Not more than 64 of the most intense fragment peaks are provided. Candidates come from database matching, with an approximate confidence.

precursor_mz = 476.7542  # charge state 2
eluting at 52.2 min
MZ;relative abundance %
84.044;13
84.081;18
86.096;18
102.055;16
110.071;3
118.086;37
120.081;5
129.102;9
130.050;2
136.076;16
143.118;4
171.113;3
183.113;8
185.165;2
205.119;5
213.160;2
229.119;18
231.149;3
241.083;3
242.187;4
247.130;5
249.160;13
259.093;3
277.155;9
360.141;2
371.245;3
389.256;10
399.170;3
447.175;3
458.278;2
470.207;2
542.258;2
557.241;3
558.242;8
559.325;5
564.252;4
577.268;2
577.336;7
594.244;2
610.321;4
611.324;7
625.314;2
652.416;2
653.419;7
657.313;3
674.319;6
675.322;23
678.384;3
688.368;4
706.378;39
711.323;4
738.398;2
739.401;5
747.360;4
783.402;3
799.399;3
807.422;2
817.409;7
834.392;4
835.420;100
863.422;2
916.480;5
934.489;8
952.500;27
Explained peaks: {"118.086": "y1", "247.130": "y2", "564.252": "y5", "711.323": "y6", "242.187": "b2", "389.256": "b3", "577.336": "b5", "706.378": "b6", "835.420": "b7", "229.119": "y2-H2O", "371.245": "b3-H2O", "458.278": "b4-H2O", "559.325": "b5-H2O", "688.368": "b6-H2O", "817.409": "b7-H2O", "678.384": "a6", "807.422": "a7", "952.500": "p", "241.083": "internal EE-H2O", "259.093": "internal EE", "360.141": "internal TEE", "447.175": "internal STEE", "84.044": "immonium E-H2O", "84.081": "immonium K-NH3", "86.096": "immonium L/I", "102.055": "immonium E", "120.081": "immonium F"}
Candidates:
1. KLFSTEEV (99%)
PTMs: none; Theoretical neutral mass: 951.4913 Da; Explained intensity: 65%; Backbone bonds with an ion: 5 of 7; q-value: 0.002; Protein: C2 domain-containing protein 3 (C2CD3, Q4AC94); Species: Homo sapiens; Observed mass: 951.494 Da; Residues whose order the peaks leave open: K1-L2, S4-T5

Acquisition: The sample material stems from Homo sapiens. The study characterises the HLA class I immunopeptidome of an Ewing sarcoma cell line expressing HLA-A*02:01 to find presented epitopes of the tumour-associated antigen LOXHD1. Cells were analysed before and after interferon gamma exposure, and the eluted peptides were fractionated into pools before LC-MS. Sample details: run type: fraction series; strain: SK-N-MC expressing HLA-A*02:01; material: cells; health: Ewing sarcoma; treatment: untreated; extract: HLA class I peptides (bb7.2 immunoprecipitation); fraction: 9. Enzyme: none (no digestion step). The spectra were recorded on Orbitrap Fusion.